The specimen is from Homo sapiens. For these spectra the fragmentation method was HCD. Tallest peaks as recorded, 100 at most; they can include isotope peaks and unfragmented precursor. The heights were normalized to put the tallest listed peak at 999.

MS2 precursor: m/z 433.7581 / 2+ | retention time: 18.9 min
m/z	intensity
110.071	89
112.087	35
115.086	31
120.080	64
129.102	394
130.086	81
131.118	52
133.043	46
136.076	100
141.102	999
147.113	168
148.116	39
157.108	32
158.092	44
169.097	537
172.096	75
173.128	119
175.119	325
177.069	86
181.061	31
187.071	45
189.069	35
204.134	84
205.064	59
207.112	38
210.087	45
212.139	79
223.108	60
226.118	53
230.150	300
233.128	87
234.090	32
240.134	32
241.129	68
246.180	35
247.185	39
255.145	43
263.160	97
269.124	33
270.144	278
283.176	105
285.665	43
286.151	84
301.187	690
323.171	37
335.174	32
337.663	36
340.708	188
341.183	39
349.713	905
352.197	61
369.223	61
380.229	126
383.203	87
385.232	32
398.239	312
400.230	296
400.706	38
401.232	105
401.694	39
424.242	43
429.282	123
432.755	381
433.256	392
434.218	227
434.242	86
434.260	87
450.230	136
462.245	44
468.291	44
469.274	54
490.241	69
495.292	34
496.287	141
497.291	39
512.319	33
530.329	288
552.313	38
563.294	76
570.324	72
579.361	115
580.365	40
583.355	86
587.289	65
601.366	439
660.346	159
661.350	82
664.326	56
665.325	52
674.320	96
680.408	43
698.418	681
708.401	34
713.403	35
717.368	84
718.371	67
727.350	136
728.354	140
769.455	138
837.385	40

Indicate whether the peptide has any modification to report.
No, none.

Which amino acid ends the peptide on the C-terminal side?
It is lysine (K).

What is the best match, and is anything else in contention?
PAPATKPGK (confident, 99%)

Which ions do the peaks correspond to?
* 141.102 = a2
* 349.713 = y7++
* 301.187 = y3
* 698.418 = y7
* 169.097 = b2
* 601.366 = y6
* 129.102 = y1-H2O
* 398.239 = internal PATK
* 230.150 = internal TK
* 530.329 = y5
* 270.144 = internal PAT
* 340.708 = y7-H2O++
* 147.113 = y1
* 769.455 = y8
* 429.282 = y4
* 283.176 = y3-H2O
* 583.355 = y6-H2O
* 204.134 = y2
* 130.086 = y1-NH3
* 212.139 = internal TK-H2O
* 680.408 = y7-H2O
* 148.116 = y1 M+1
* 341.183 = internal APAT
* 552.313 = internal PATKPG
* 495.292 = internal PATKP
* 512.319 = y5-H2O
* 385.232 = y8++
* 240.134 = internal APA

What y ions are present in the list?
y1, y2, y3, y4, y5, y6, y7 and y8.